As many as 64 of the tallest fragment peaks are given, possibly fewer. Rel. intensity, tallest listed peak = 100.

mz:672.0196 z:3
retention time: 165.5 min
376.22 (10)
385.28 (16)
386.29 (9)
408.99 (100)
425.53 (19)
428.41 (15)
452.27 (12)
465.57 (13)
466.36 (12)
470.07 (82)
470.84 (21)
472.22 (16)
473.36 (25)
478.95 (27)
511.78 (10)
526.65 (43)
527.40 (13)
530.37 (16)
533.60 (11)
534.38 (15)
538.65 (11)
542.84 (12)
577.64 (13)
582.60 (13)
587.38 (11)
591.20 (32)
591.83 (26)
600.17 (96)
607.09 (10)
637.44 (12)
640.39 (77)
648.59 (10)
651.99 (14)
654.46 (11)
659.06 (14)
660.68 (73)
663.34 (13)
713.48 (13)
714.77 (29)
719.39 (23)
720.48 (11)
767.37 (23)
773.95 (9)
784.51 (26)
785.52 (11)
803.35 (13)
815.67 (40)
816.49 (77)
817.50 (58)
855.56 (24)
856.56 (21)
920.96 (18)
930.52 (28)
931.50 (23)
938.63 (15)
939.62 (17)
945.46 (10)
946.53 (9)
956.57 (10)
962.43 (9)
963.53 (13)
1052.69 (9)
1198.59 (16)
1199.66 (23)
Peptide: [TMT6plex]-FM[Oxidation]LFATQNPPGLYGGR - 0.99
Modified residues: a TMT 6/10/11-plex tag on the N-terminus and oxidation on M2
Molecular formula: C90[13C]4H141N22[15N]O24S
Explained intensity: 32%
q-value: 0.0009
Species: Homo sapiens
Order not shown by the fragments: F1-L3, P10-L12, Y13-R16
Peak annotations: y4 (452.27); y7 (719.39); y8 (816.49); y8(2+) (408.99); y9 (930.52); b3 (637.44); b4 (784.51); b5 (855.56); b6 (956.57); b8 (1198.59); b8(2+) (600.17); b9(2+) (648.59); b8-H2O(2+) (591.20); y7 13C (720.48); b4 13C (785.52)

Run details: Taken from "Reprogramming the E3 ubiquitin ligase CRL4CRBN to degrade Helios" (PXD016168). In terms of species, the sample is from Homo sapiens. Digested with trypsin. The measurements used Orbitrap Fusion Lumos as the mass spectrometer and CID for fragmentation. MS2 resolution: low (0.5 m/z tolerance).